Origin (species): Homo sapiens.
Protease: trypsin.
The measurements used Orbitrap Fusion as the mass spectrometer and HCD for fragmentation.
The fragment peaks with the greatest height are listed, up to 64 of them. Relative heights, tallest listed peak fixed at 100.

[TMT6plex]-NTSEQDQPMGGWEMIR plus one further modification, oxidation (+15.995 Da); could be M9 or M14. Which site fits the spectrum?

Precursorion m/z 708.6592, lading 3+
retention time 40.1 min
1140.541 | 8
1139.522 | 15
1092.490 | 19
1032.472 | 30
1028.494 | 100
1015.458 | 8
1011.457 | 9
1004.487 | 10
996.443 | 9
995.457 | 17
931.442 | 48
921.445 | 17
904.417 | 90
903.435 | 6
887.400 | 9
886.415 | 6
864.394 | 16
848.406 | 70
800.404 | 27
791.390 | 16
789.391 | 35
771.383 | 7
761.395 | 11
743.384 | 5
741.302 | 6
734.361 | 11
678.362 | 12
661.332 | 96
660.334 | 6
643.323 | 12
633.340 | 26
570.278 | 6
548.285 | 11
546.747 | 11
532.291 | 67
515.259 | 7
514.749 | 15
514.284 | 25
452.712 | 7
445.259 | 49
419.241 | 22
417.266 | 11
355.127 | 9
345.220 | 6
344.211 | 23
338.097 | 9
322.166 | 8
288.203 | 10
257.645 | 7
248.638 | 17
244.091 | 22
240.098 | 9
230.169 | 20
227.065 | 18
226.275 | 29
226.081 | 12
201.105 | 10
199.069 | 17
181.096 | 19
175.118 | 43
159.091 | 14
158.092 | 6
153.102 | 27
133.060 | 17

The site that agrees with y3 at 419.241, y6 at 791.390 and y7 at 848.406 is M9 and not M14. The modification sits at M9, so the peptide is [TMT6plex]-NTSEQDQPM[Oxidation]GGWEMIR.

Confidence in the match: 99%
Assigned peaks:
- y9-CH4SO, 1028.49
- b4, 661.33
- b6, 904.42
- y7, 848.41
- b3, 532.29
- b2, 445.26
- y8-CH4SO, 931.44
- y1, 175.12
- b5, 789.39
- b7, 1032.47
- a4, 633.34
- b3-H2O, 514.28
- b1, 344.21
- internal-QD, 244.09
- y3, 419.24
- tag ion, 230.17
- y9, 1092.49
- y6, 791.39
- y9-CH4SO++, 514.75
- immonium W, 159.09
- b4-H2O, 643.32
- y4, 548.29
- y9++, 546.75
- y5, 734.36
- a5, 761.40
- a2, 417.27
- y2, 288.20
- a7, 1004.49
- b3-NH3, 515.26
- b5-H2O, 771.38
- b6-H2O, 886.42
- y1-NH3, 158.09